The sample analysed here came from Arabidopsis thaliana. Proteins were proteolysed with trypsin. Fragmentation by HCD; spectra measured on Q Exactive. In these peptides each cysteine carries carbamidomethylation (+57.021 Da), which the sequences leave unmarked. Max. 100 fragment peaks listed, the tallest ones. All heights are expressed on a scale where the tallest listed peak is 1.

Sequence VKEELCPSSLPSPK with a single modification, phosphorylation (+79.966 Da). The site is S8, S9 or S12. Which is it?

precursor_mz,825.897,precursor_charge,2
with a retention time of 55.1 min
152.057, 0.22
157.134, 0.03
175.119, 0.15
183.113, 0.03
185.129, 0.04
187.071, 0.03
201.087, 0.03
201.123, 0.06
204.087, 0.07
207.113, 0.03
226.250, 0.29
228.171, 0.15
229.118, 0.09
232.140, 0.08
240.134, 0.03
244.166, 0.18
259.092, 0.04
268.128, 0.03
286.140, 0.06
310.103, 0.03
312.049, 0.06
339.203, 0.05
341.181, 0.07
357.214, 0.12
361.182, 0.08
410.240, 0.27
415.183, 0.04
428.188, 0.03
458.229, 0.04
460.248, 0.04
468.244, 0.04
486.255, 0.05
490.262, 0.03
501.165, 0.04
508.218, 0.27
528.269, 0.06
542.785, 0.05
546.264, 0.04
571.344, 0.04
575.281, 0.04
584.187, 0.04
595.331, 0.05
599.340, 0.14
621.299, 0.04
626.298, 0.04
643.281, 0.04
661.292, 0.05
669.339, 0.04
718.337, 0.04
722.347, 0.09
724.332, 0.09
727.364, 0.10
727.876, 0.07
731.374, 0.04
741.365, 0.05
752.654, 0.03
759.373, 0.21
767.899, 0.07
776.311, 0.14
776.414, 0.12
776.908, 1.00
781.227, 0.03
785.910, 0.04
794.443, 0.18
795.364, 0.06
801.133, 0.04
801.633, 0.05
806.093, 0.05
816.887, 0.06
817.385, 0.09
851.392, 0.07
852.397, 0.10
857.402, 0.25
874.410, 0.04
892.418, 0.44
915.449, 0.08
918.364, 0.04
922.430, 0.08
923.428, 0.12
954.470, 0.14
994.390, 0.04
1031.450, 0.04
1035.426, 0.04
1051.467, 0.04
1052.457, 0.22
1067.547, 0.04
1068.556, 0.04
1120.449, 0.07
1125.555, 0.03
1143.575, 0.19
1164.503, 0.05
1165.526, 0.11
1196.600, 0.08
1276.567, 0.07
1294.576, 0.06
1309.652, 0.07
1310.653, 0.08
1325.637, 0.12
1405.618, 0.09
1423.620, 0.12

Fits S12, not S9: y4 at 508.218, y5 at 621.299 and b10 at 1143.575. Modification at S12 explains y4 at 508.218, y5 at 621.299 and b10 at 1143.575; modification at S8 does not. It sits on S12: VKEELCPSSLPS(ph)PK.

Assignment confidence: 0.99
Interpreted peaks: 183.113: int. SL-H2O, 201.123: int. SL, 228.171: b2, 244.166: y2, 259.092: int. EE, 339.203: b3-H2O, 357.214: b3, 410.240: y4-H3PO4, 468.244: b4-H2O, 486.255: b4, 508.218: y4, 571.344: a5, 599.340: b5, 621.299: y5, 727.364: y13-H3PO4++, 731.374: a6, 741.365: b6-H2O, 759.373: b6, 776.908: precursor-H3PO4++, 794.443: y8-H3PO4, 795.364: y7, 816.887: precursor-H2O++, 817.385: precursor-NH3++, 874.410: y8-H2O, 892.418: y8, 954.470: y9-H3PO4, 1035.426: y9-NH3, 1052.457: y9, 1067.547: y10-H3PO4, 1068.556: y10-H3PO4 isotope, 1125.555: b10-H2O, 1143.575: b10, 1165.526: y10, 1196.600: y11-H3PO4, 1276.567: y11-H2O, 1294.576: y11, 1309.652: b12-H3PO4, 1310.653: b12-H3PO4 isotope, 1325.637: y12-H3PO4, 1405.618: y12-H2O, 1423.620: y12